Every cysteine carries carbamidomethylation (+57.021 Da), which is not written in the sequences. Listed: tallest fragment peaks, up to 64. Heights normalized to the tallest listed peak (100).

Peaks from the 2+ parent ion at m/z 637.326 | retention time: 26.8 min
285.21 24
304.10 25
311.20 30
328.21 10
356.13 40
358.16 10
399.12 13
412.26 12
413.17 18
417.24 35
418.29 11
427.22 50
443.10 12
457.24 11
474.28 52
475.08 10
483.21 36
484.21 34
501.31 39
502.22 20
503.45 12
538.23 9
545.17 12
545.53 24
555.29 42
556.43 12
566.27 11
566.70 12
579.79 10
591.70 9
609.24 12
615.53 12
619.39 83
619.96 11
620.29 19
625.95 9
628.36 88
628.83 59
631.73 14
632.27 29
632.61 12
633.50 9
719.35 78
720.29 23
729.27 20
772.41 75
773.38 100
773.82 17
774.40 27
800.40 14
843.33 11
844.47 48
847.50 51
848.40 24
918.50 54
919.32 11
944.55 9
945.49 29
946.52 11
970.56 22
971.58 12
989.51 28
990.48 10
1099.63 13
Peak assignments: 304.10 (y2) | 417.24 (y3) | 474.28 (y4) | 545.17 (y5) | 632.27 (y6) | 719.35 (y7) | 847.50 (y8) | 918.50 (y9) | 989.51 (y10) | 566.27 (y12^2) | 285.21 (b4) | 356.13 (b5) | 427.22 (b6) | 555.29 (b7) | 729.27 (b9) | 800.40 (b10) | 970.56 (b12) | 1099.63 (b13) | 457.24 (y4-NH3) | 538.23 (b7-NH3) | 328.21 (a5) | 628.36 (prec-H2O^2) | 418.29 (y3+i) | 475.08 (y4+i) | 556.43 (b7+i) | 720.29 (y7+i) | 848.40 (y8+i) | 919.32 (y9+i) | 971.58 (b12+i) | 990.48 (y10+i)
Best match: AAAAAAQSSAGLER
P(correct): 99%
PTMs: none | Calculated monoisotopic mass: 1272.6422 Da | Intensity explained: 49% | From protein: J domain-containing protein (AB1Y20_002611, A0AB34J9K7)

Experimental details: Sample origin: Prymnesium parvum. Sample conditions: strain: 12B1; material: lyophilized cell pellet; extract: tryptic peptides (urea/SDS lysate). Enzyme used for proteolysis: trypsin. Instrument: Orbitrap Fusion, CID. Fragment m/z values are accurate only to about 0.5.